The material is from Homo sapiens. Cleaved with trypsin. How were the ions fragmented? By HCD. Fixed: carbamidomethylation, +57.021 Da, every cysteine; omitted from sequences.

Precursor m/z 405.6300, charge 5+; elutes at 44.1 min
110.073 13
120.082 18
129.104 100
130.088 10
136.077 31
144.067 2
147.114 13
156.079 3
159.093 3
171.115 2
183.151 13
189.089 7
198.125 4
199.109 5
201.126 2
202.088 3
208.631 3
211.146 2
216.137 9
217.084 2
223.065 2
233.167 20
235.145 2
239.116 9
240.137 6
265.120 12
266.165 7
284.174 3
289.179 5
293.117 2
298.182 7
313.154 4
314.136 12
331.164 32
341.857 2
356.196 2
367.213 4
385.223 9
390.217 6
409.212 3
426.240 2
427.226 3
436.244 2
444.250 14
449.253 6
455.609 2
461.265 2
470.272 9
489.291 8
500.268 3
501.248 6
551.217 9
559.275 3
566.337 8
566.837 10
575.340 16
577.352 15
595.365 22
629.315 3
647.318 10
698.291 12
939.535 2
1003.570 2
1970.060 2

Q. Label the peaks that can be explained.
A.
ion	m/z
y(1) +K	147.114
y(2) +H	284.174
y(3) +T	385.223
y(5) +PI	595.365
y(5)++	298.182
y(8) +SEK	939.535
y(8)++	470.272
y(10)++ +PL	575.340
y(12)+++ +SK	455.609
y(13)+++ +T	489.291
b(2) +KS	216.137
b(3) +D	331.164
b(4) +L	444.250
b(5) +D	559.275
y(1)-H2O	129.104
y(1)-NH3	130.088
y(2)-H2O	266.165
y(3)-H2O	367.213
y(5)-H2O	577.352
y(5)-H2O++	289.179
y(8)-H2O++	461.265
y(10)-H2O++	566.337
b(2)-H2O	198.125
b(2)-NH3	199.109
b(3)-H2O	313.154
b(3)-NH3	314.136
b(4)-H2O	426.240
b(4)-NH3	427.226
int(PL-CO)	183.151
int(TS)	189.089
int(LS)	201.126
int(PL)	211.146
int(DT)	217.084
int(TH)	239.116
int(PITH)	449.253
Imm-H	110.073
y(10)-H2O++ M+1	566.837

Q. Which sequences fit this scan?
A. KSDLDTSKPLSEKPITHK
Confidence: 99%

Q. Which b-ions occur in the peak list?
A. b2, b3, b4 and b5.